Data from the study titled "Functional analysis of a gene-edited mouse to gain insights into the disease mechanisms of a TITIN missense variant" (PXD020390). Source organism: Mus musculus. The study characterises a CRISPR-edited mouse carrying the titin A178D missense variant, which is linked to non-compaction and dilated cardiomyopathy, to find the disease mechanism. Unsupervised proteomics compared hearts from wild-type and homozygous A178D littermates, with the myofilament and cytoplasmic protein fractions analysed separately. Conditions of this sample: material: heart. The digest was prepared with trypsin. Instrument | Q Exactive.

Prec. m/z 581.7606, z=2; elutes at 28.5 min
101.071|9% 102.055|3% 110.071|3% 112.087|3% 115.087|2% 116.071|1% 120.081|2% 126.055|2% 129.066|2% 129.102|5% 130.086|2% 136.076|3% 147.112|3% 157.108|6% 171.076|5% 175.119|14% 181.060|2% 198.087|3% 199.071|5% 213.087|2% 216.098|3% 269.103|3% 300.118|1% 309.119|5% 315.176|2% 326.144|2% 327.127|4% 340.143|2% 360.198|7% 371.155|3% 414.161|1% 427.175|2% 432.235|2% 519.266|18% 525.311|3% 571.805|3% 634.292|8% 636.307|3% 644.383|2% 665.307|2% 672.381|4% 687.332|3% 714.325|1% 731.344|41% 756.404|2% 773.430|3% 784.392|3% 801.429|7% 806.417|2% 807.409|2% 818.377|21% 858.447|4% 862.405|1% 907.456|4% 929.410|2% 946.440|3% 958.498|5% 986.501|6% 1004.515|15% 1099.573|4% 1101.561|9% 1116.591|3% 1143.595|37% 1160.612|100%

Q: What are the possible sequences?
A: ESQSPDSAWR (confidence 99%)

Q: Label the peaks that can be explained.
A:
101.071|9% [imm. Q] 102.055|3% [a1] 110.071|3% [?] 112.087|3% [imm. R-NH3] 115.087|2% [?] 116.071|1% [?] 120.081|2% [?] 126.055|2% [?] 129.066|2% [?] 129.102|5% [?] 130.086|2% [?] 136.076|3% [?] 147.112|3% [?] 157.108|6% [y1-H2O] 171.076|5% [?] 175.119|14% [y1] 181.060|2% [?] 198.087|3% [?] 199.071|5% [b2-H2O] 213.087|2% [?] 216.098|3% [?] 269.103|3% [?] 300.118|1% [SPD internal] 309.119|5% [?] 315.176|2% [?] 326.144|2% [?] 327.127|4% [b3-H2O] 340.143|2% [?] 360.198|7% [?] 371.155|3% [PDSA internal] 414.161|1% [b4-H2O] 427.175|2% [?] 432.235|2% [y3] 519.266|18% [y4] 525.311|3% [?] 571.805|3% [?] 634.292|8% [y5] 636.307|3% [?] 644.383|2% [?] 665.307|2% [?] 672.381|4% [?] 687.332|3% [?] 714.325|1% [y6-NH3] 731.344|41% [y6] 756.404|2% [?] 773.430|3% [?] 784.392|3% [?] 801.429|7% [?] 806.417|2% [?] 807.409|2% [?] 818.377|21% [y7] 858.447|4% [?] 862.405|1% [?] 907.456|4% [?] 929.410|2% [y8-NH3] 946.440|3% [y8] 958.498|5% [?] 986.501|6% [?] 1004.515|15% [?] 1099.573|4% [?] 1101.561|9% [?] 1116.591|3% [?] 1143.595|37% [?] 1160.612|100% [?]